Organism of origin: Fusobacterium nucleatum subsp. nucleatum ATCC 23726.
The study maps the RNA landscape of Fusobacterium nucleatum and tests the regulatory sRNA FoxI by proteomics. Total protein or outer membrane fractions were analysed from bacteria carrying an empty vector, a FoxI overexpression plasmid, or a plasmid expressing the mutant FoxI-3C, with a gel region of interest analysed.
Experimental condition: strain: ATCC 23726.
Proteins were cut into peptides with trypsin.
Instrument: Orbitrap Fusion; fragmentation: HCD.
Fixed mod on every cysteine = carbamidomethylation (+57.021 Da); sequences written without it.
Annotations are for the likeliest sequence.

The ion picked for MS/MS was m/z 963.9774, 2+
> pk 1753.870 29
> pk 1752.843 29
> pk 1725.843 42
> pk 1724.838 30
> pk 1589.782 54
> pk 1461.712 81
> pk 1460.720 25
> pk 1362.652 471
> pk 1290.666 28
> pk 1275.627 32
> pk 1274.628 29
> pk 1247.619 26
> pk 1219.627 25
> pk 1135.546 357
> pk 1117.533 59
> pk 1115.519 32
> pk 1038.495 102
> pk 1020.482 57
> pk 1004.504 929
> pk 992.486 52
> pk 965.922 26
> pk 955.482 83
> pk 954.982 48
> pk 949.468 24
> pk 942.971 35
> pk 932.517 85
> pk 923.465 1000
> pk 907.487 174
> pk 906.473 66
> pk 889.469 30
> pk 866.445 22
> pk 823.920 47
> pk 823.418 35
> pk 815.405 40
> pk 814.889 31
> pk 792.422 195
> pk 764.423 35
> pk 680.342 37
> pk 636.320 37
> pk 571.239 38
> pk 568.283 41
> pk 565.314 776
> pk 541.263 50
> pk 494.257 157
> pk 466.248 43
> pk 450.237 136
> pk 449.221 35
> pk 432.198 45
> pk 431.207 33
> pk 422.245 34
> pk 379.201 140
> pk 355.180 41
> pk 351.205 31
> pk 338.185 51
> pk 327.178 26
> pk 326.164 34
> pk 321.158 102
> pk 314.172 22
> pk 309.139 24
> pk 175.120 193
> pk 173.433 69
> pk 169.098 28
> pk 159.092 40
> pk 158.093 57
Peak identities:
175.120,y1
338.185,y2
466.248,y3
565.314,y4
680.342,y5
866.445,y7
923.465,y8
1020.482,y9
1117.533,y10
907.487,b8
1004.504,b9
1247.619,b12
1362.652,b13
1461.712,b14
1589.782,b15
1752.843,b16
158.093,y1-NH3
321.158,y2-NH3
449.221,y3-NH3
379.201,b4-H2O
450.237,b5-H2O
636.320,b6-H2O
792.422,b7-H2O
889.469,b8-H2O
1219.627,a12
954.982,parent-H2O++
955.482,parent-NH3++
169.098,internal-AP
314.172,internal-VDV
355.180,internal-PAW
159.092,immonium W
Assignment: EVAPAWRPN(-17.03)GSVDVQYR
Conf.: 0.75